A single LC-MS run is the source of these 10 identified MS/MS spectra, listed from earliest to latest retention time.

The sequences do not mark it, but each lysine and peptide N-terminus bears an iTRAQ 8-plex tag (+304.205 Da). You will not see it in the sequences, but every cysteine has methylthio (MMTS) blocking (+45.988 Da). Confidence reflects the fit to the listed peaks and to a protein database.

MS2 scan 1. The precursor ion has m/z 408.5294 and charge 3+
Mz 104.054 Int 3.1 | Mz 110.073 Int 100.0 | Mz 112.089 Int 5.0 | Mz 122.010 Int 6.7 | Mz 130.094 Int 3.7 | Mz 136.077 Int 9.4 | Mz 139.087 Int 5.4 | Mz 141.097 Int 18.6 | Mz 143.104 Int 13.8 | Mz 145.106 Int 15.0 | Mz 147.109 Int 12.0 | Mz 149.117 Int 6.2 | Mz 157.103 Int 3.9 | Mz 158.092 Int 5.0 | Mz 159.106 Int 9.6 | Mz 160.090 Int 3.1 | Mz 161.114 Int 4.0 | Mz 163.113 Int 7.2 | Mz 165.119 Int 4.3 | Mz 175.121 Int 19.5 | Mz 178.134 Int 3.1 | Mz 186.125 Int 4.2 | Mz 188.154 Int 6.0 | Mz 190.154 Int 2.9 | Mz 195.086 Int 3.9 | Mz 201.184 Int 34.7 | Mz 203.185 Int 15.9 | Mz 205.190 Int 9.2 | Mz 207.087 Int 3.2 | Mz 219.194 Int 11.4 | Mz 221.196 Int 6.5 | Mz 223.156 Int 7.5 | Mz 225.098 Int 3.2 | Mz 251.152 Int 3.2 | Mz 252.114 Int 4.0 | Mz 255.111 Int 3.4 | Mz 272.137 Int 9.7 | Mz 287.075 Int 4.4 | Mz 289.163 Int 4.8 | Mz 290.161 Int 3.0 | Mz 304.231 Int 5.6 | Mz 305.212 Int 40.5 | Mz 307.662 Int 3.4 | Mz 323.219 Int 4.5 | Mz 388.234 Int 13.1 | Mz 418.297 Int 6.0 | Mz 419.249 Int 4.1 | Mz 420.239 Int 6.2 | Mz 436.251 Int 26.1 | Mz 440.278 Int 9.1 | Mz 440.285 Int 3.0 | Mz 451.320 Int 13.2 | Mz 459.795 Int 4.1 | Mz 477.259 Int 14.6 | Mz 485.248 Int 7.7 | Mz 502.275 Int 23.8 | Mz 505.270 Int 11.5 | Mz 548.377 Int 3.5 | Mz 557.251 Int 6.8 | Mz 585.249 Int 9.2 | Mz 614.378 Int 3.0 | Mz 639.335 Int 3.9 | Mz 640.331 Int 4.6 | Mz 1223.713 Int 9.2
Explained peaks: {"y1 +R": 175.12, "y2 +N": 289.16, "y3 +V": 388.23, "y4 +N": 502.28, "y5 +H": 639.34, "b1 +M": 436.25, "b2 +C": 585.25, "y1-NH3": 158.09, "y2-NH3": 272.14, "y4-NH3": 485.25, "a2": 557.25, "imm(M)": 104.05, "imm(H)": 110.07, "tag ion": 305.21}
First choice: MCHNVNR
Posterior probability: 99%
Runners-up: none in contention
Mods: only the fixed ones
Molecular formula: C41[13C]7H82N17[15N]O13S3

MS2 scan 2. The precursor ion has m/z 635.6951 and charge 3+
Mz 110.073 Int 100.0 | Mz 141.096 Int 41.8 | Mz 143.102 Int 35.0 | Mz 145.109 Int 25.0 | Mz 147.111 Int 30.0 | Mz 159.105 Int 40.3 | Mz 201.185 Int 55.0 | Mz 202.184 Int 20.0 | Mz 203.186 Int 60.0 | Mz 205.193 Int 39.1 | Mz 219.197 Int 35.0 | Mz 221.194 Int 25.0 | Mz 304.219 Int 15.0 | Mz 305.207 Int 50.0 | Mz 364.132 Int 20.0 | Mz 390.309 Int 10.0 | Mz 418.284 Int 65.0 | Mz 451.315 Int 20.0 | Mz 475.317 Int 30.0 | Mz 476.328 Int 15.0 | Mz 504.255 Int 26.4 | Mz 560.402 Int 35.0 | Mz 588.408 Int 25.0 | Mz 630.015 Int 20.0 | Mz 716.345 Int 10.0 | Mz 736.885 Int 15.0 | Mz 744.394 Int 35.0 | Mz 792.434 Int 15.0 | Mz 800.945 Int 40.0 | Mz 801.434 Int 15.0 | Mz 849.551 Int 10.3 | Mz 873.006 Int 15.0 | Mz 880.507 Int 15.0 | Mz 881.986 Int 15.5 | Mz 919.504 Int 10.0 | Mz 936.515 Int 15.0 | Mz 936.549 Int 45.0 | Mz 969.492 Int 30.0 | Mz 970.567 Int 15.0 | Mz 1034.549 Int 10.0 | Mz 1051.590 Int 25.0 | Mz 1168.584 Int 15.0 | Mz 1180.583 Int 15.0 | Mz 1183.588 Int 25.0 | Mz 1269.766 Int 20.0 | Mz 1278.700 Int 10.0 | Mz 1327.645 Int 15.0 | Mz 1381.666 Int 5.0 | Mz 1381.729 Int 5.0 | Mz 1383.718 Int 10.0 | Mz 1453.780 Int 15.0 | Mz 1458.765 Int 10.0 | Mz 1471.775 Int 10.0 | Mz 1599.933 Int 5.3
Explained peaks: {"y1 +K": 451.32, "y2++ +R": 304.22, "y5 +SQN": 936.55, "y6 +D": 1051.59, "y10++": 744.39, "b2 +LG": 475.32, "b3 +I": 588.41, "y6-NH3": 1034.55, "a1": 390.31, "a3": 560.40, "p-NH3+++": 630.02, "imm(H)": 110.07}
First choice: LGIHEDSQNRK
Posterior probability: 99%
Runners-up: none in contention
Mods: only the fixed ones
Molecular formula: C67[13C]14H137N25[15N]2O25

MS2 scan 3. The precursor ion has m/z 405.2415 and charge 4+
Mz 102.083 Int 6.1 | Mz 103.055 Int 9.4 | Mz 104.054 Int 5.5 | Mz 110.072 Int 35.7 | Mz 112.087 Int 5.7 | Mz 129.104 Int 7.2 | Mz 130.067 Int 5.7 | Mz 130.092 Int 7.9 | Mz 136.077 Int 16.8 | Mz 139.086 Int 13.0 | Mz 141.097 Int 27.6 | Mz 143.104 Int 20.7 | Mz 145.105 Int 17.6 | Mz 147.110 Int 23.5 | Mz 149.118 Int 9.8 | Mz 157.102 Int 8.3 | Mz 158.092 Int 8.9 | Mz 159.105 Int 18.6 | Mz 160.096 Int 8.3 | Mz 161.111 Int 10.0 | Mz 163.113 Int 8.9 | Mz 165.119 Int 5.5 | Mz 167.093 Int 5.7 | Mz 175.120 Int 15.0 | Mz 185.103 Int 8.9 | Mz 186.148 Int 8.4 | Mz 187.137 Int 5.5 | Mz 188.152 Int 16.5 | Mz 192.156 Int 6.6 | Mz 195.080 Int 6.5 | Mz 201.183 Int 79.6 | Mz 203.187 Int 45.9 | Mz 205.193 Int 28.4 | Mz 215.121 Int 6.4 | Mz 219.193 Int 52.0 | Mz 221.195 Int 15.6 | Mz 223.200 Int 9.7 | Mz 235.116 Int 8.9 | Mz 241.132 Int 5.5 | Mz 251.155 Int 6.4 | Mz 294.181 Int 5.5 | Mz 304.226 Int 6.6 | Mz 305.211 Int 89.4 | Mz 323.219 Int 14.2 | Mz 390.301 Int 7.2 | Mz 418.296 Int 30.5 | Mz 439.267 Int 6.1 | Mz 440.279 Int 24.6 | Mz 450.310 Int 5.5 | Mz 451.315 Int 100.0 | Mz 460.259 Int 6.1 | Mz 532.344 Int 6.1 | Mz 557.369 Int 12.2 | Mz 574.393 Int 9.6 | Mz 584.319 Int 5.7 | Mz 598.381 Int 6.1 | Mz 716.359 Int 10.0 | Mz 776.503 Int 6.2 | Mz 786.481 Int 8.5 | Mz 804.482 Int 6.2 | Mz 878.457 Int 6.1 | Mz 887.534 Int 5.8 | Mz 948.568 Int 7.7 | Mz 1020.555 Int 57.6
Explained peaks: {"y1 +K": 451.32, "y2 +F": 598.38, "b1 +I": 418.30, "b2 +R": 574.39, "b4 +ET": 804.48, "b6 +TD": 1020.56, "b7++ +F": 584.32, "b2-NH3": 557.37, "a1": 390.30, "imm(R-NH3)": 112.09, "tag ion": 305.21}
First choice: IRETTDFK
Posterior probability: 98%
Runners-up: none in contention
Mods: only the fixed ones
Molecular formula: C58[13C]14H120N18[15N]2O21

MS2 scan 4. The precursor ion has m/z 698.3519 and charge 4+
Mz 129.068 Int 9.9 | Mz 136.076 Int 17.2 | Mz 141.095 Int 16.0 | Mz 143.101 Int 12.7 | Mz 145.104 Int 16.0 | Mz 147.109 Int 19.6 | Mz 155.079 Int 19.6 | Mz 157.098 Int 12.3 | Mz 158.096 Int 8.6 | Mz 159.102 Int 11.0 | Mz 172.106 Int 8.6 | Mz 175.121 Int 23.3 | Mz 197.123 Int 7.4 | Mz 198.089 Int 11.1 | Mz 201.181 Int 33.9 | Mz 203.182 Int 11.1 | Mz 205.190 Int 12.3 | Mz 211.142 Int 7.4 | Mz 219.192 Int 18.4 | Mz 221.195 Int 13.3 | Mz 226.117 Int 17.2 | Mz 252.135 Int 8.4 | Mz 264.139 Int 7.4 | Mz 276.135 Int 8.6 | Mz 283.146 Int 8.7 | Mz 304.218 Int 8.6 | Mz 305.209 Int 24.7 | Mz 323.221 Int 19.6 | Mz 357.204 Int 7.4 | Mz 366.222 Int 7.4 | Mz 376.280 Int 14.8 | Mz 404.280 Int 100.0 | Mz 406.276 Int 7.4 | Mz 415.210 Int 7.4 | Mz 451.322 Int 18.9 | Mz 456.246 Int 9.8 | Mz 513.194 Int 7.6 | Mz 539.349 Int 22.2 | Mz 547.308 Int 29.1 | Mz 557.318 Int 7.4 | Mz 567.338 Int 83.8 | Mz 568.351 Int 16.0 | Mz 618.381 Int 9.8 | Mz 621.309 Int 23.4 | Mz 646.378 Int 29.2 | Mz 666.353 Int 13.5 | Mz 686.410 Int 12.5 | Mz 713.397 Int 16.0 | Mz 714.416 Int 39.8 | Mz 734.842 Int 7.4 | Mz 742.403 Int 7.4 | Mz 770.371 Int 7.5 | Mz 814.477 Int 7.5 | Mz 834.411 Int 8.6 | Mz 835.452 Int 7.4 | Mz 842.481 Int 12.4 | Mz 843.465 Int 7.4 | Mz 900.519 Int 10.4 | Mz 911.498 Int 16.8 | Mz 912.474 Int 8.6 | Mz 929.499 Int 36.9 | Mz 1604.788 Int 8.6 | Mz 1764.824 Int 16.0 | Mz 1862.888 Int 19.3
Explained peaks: {"y1 +R": 175.12, "y6": 713.40, "y6++": 357.20, "y15++": 734.84, "y16++ +A": 770.37, "y19 +PGA": 1764.82, "y20+++ +P": 621.31, "b1 +V": 404.28, "b2 +Y": 567.34, "b3 +F": 714.42, "b4 +Q": 842.48, "b5 +S": 929.50, "b5-H2O": 911.50, "b5-NH3": 912.47, "a1": 376.28, "a2": 539.35, "a3": 686.41, "a4": 814.48, "int GA": 129.07, "int PGA": 226.12, "int PPG": 252.14, "int FQ": 276.14, "int PGGADD": 513.19, "imm(Y)": 136.08}
First choice: VYFQSPPGAAGEGPGGADDEGPVRR
Posterior probability: 90%
Runners-up: none in contention
Mods: only the fixed ones
Molecular formula: C114[13C]7H184N35[15N]O40

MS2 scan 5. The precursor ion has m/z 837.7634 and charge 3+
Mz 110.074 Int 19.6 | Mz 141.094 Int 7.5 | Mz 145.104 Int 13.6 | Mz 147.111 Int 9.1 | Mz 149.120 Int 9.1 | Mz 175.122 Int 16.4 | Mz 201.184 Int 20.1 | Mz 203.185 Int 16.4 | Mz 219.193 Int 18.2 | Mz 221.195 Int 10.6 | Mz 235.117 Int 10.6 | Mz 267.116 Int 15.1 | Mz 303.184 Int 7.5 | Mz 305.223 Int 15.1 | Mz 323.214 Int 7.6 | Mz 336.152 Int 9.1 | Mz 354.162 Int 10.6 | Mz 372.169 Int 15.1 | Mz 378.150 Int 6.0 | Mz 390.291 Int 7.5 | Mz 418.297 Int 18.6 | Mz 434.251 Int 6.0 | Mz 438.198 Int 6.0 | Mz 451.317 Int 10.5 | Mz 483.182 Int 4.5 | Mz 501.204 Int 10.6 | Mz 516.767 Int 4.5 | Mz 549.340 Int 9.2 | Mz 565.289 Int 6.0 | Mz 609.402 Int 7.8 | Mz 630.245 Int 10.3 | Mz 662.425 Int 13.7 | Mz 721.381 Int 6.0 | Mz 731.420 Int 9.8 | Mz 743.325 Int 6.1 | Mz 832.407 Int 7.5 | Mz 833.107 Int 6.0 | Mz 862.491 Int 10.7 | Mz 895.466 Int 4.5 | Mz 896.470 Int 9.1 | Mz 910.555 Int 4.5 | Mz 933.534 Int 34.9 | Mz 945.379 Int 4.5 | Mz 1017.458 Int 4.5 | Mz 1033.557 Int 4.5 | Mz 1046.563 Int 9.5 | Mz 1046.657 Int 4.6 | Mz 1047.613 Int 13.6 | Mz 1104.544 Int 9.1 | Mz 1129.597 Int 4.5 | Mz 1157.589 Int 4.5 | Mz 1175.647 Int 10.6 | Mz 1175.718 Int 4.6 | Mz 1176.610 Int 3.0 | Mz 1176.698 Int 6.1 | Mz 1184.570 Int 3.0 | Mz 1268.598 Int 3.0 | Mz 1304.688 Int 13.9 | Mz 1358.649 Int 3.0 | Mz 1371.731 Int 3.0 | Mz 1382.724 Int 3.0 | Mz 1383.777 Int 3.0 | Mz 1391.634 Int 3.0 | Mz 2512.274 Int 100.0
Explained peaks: {"y1 +K": 451.32, "y6": 895.47, "y7++ +H": 516.77, "y8 +P": 1129.60, "y8++": 565.29, "y10 +DN": 1358.65, "b1 +I": 418.30, "b2 +M": 549.34, "b3 +L": 662.43, "b5 +FT": 910.56}
First choice: IMLFTNEDNPHGNDSAK
Posterior probability: 90%
Runners-up: none in contention
Mods: only the fixed ones
Molecular formula: C94[13C]14H171N29[15N]2O35S

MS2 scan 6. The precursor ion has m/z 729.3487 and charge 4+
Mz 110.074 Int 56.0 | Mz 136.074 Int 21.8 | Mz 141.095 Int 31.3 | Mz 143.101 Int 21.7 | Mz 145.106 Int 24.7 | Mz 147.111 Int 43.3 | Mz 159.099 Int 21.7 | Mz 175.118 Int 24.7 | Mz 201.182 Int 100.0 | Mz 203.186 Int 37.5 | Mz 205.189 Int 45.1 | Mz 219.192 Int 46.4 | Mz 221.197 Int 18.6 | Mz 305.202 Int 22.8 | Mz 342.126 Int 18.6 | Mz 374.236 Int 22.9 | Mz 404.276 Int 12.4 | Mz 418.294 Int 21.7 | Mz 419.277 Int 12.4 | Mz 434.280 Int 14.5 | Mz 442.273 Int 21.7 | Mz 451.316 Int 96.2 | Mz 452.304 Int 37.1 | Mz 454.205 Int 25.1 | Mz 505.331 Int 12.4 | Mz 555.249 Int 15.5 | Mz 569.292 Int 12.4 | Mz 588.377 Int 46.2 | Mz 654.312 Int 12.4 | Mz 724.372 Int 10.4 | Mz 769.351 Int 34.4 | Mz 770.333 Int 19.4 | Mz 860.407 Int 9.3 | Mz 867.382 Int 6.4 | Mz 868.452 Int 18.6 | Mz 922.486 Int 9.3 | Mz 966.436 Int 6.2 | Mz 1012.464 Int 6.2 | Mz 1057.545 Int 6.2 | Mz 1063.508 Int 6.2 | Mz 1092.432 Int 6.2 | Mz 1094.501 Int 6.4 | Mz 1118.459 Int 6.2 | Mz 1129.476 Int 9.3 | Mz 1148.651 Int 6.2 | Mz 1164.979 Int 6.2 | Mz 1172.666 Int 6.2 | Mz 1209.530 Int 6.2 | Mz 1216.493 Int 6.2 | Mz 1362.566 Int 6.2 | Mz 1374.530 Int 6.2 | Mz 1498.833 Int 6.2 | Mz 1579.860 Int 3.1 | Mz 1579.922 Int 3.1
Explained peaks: {"y1 +K": 451.32, "y2 +H": 588.38, "y9++": 654.31, "y12+++ +LRE": 569.29, "b1 +C": 454.21, "b2 +T": 555.25, "b4 +VD": 769.35, "b7 +VPE": 1094.50, "b8 +D": 1209.53, "y14-H2O++": 966.44, "int PED": 342.13, "imm(H)": 110.07}
First choice: CTVDVPEDLREACANENAHK
Posterior probability: 90%
Runners-up: none in contention
Mods: only the fixed ones
Molecular formula: C105[13C]14H196N34[15N]2O40S4

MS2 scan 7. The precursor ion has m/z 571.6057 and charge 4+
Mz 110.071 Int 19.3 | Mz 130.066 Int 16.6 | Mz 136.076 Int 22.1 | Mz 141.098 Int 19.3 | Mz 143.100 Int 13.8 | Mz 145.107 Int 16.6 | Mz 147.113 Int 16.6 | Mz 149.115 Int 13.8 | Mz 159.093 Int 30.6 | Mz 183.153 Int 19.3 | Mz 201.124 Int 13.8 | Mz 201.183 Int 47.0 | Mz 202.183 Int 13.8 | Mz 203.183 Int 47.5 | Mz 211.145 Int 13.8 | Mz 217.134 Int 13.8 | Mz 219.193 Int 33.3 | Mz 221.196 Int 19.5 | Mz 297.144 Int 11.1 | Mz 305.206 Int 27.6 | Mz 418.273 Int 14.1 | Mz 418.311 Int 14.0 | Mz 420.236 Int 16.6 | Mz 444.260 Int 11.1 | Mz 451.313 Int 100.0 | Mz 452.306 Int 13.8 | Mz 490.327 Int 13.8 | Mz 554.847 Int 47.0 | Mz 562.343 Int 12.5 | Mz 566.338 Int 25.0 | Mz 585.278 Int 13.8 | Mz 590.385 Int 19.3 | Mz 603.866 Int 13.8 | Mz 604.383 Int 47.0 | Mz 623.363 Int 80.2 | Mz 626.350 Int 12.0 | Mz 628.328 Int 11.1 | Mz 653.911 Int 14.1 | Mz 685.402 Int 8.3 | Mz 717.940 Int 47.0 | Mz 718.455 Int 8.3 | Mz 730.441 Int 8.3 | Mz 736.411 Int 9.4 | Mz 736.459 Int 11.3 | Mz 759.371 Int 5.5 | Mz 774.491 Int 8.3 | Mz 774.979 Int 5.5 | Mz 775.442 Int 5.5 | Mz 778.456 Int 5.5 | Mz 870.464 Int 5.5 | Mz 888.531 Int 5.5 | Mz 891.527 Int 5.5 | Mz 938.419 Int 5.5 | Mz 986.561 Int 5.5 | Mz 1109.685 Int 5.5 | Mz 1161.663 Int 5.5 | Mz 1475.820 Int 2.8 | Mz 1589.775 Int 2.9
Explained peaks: {"y1 +K": 451.31, "y2 +D": 566.34, "y3 +G": 623.36, "y4 +L": 736.46, "b3++ +KLE": 490.33, "b4++ +E": 554.85, "b5++ +V": 604.38, "b6++ +V": 653.91, "b7++ +Q": 717.94, "b8++ +I": 774.49}
First choice: KLEEVVQILGDK
Posterior probability: 99%
Runners-up: none in contention
Mods: only the fixed ones
Molecular formula: C82[13C]21H179N24[15N]3O29

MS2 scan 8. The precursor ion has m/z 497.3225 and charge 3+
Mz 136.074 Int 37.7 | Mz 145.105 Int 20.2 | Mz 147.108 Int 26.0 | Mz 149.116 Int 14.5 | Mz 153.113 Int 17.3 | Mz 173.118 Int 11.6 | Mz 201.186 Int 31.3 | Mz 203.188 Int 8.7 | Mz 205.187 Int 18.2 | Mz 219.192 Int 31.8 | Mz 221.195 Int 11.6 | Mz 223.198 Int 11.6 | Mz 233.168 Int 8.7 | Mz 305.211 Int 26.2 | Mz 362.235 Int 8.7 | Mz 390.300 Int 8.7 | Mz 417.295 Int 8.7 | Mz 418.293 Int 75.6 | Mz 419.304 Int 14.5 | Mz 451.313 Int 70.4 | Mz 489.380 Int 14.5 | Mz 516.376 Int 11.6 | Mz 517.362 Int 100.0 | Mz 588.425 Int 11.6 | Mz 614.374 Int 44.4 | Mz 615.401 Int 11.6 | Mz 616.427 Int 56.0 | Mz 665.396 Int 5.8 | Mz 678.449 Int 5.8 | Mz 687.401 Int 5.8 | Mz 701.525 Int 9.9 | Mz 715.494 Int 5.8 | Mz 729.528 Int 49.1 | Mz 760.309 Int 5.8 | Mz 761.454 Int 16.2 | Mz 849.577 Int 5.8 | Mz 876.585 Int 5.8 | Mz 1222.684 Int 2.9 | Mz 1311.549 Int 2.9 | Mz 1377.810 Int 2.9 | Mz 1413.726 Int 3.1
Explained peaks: {"y1 +K": 451.31, "y2 +Y": 614.37, "y3 +F": 761.45, "b1 +I": 418.29, "b2 +V": 517.36, "b3 +V": 616.43, "b4 +L": 729.53, "b5 +F": 876.59, "a1": 390.30, "a3": 588.43, "imm(Y)": 136.07, "tag ion": 305.21}
First choice: IVVLFYK
Posterior probability: 99%
Runners-up: none in contention
Mods: only the fixed ones
Molecular formula: C60[13C]14H120N14[15N]2O15

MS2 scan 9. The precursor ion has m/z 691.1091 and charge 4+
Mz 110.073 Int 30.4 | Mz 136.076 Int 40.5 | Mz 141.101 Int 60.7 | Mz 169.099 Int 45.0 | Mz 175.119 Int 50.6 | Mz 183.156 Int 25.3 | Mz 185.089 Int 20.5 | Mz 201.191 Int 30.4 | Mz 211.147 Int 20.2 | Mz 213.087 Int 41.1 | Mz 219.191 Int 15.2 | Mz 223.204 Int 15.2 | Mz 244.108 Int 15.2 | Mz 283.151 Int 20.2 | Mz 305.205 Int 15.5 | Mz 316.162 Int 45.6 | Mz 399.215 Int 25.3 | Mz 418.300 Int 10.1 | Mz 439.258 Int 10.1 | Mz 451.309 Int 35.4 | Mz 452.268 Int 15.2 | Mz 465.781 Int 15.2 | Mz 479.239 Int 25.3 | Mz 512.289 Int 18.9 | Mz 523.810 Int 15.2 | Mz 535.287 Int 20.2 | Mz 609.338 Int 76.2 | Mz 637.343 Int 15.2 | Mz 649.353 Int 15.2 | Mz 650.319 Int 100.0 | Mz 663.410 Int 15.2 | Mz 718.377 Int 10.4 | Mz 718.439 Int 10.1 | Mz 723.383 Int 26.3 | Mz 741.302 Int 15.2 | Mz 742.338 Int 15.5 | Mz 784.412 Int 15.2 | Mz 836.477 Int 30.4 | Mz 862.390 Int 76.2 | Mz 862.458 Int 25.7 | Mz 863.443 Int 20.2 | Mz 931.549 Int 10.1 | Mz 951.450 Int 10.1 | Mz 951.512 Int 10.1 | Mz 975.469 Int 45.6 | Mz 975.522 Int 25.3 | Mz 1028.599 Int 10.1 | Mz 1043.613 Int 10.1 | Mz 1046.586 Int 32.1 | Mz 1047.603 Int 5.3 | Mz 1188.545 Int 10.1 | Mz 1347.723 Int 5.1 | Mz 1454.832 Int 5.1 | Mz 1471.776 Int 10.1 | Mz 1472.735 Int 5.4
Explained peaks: {"y1 +R": 175.12, "y3 +SH": 399.22, "y4 +I": 512.29, "y5 +P": 609.34, "y6 +N": 723.38, "y7 +I": 836.48, "y9++ +PL": 523.81, "y12 +YFD": 1471.78, "b3 +TED": 650.32, "y8-H2O": 931.55, "y9-H2O": 1028.60, "int DPLI": 439.26, "imm(H)": 110.07, "imm(Y)": 136.08}
First choice: TEDPDLPAFYFDPLINPISHR
Posterior probability: 90%
Runners-up: none in contention
Mods: only the fixed ones
Molecular formula: C121[13C]7H189N30[15N]O37

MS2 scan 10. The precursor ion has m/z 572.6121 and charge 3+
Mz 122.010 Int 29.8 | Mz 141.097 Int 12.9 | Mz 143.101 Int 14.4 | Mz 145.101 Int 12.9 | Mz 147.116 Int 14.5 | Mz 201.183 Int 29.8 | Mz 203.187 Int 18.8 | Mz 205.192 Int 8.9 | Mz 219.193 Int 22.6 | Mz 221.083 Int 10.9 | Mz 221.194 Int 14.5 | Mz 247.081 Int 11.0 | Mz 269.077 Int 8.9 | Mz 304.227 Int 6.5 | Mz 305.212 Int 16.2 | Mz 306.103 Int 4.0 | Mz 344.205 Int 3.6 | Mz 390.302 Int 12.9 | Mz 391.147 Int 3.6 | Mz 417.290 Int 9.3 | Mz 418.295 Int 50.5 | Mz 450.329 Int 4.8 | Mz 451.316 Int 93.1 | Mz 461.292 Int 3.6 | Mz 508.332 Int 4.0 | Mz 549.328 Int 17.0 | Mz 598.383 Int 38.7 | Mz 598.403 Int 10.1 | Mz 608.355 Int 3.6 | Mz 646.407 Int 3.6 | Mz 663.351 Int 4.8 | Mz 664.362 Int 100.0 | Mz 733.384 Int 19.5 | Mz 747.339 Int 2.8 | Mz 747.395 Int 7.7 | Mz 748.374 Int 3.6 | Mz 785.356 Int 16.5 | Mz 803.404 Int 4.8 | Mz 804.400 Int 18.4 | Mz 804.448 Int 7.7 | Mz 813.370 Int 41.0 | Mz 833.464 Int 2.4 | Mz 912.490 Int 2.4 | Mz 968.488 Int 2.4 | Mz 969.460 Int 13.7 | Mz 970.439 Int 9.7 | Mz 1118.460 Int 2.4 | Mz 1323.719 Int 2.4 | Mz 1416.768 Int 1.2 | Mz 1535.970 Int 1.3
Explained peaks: {"y1 +K": 451.32, "y2 +F": 598.38, "y3 +C": 747.40, "y4 +G": 804.40, "b1 +I": 418.30, "b2 +M": 549.33, "b3 +D": 664.36, "b4 +C": 813.37, "b6 +VG": 969.46, "b7 +C": 1118.46, "a1": 390.30, "tag ion": 305.21}
First choice: IMDCVGCFK
Posterior probability: 99%
Runners-up: none in contention
Mods: only the fixed ones
Molecular formula: C59[13C]14H122N16[15N]2O18S5

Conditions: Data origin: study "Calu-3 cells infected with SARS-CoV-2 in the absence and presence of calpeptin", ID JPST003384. Source organism: Homo sapiens. The study examines how the proteome of the human lung adenocarcinoma cell line Calu-3 changes on SARS-CoV-2 infection. Infection was done with and without calpeptin, a cysteine protease inhibitor that acts on the viral protease Mpro and on host cathepsin L and calpain. Each sample was fractionated, apparently by cation exchange, and the fractions were analysed by LC-MS/MS. Cell lysate proteins digested and fractionated (apparently cation exchange, CEX fractions); 85 min LC gradient on a TripleTOF 5600. Experimental condition: strain: Calu-3; material: cells. Proteins were cut into peptides with trypsin. Mass spectrometer used: TripleTOF 5600.